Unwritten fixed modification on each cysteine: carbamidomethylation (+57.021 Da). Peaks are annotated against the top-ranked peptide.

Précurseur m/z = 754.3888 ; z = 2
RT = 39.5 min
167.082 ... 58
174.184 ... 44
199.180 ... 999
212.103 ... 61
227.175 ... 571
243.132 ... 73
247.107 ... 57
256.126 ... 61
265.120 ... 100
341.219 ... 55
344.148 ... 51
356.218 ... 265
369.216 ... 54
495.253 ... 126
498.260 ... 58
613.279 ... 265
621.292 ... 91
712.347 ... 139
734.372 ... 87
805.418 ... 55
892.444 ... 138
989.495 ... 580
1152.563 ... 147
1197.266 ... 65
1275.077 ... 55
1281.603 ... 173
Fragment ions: 621.292 (y5) | 734.372 (y6) | 805.418 (y7) | 892.444 (y8) | 989.495 (y9) | 495.253 (y9^2) | 1152.563 (y10) | 1281.603 (y11) | 227.175 (b2) | 356.218 (b3) | 199.180 (a2) | 243.132 (internal IE) | 344.148 (internal EDV) | 369.216 (internal PSAL) | 613.279 (internal PSALED)
Matches:
1) LIEYPSALEDVMK [99%]
Modified residues: none; Calculated monoisotopic mass: 1506.7640 Da; Mass error: -0.6 ppm; Matched intensity: 83%; Backbone bonds with an ion: 7 of 12; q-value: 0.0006; Precursor neutral mass: 1506.763 Da; Order not fixed by the main ion series: E9-K13

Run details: Conditions of this sample: organism: Plasmodium falciparum. Protease: trypsin. Acquired with HCD fragmentation.